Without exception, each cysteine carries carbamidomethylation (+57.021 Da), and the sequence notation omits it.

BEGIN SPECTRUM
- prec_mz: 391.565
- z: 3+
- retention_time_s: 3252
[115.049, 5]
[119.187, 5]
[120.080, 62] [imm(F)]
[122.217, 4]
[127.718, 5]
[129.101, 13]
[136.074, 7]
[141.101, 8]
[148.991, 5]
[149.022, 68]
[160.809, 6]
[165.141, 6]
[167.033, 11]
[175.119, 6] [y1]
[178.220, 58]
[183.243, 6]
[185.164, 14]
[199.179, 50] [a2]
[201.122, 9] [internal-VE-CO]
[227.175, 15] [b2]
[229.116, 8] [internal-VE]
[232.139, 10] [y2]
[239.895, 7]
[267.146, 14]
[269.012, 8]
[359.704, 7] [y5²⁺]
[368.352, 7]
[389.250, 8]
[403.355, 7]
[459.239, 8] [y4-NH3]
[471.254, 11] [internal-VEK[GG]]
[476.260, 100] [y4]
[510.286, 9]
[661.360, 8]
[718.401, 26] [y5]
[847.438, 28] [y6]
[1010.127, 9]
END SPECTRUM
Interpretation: IIVEK[GG]PFGR (0.99)
Modifications: a diglycine remnant of ubiquitin on K5
Molecular formula: C54H89N15O14
Cleavages seen: 6 of 8
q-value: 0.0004
Protein: Glucose-6-phosphate 1-dehydrogenase (G6PD, P11413)
Position in protein: 167-175
Taxon: Homo sapiens
Residues whose order the peaks leave open: P6-F7

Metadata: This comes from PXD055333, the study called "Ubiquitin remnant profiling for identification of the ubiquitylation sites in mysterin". This one is from Homo sapiens. Sample conditions: strain: HEK293T; material: cells; extract: K-ε-GG ubiquitin remnant peptide enrichment. The digesting enzyme was trypsin. Instrument: Orbitrap Fusion Lumos; fragmentation: HCD.